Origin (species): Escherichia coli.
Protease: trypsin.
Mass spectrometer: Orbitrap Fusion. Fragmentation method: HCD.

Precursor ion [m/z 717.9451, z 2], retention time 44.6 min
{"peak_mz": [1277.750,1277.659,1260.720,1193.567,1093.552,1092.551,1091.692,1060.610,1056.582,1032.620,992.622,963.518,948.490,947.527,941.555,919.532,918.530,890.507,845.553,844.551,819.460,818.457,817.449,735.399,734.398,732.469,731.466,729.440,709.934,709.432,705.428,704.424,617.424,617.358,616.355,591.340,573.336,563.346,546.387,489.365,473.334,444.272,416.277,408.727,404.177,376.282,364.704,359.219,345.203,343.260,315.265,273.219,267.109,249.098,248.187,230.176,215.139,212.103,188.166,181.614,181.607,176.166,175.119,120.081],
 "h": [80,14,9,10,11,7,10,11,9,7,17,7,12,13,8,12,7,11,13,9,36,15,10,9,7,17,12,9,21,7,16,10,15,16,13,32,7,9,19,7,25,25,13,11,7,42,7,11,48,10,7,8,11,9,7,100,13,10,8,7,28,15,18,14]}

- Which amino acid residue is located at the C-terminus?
  K (lysine).

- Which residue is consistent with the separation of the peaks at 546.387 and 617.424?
  Spacing 71.037 -> alanine (A), residue mass 71.037.

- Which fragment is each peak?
  376.282 -> y1+, 489.365 -> y2+, 546.387 -> y3+, 617.424 -> y4+, 731.466 -> y5+, 844.551 -> y6+, 345.203 -> b1+, 444.272 -> b2+, 591.340 -> b3+, 704.424 -> b4+, 818.457 -> b5+, 573.336 -> b3-H2O+, 416.277 -> a2+, 563.346 -> a3+, 709.432 -> p-NH3++, 120.081 -> F immonium

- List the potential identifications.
  (+229.16)-DVFINAGIK(+229.16) (confidence 99%)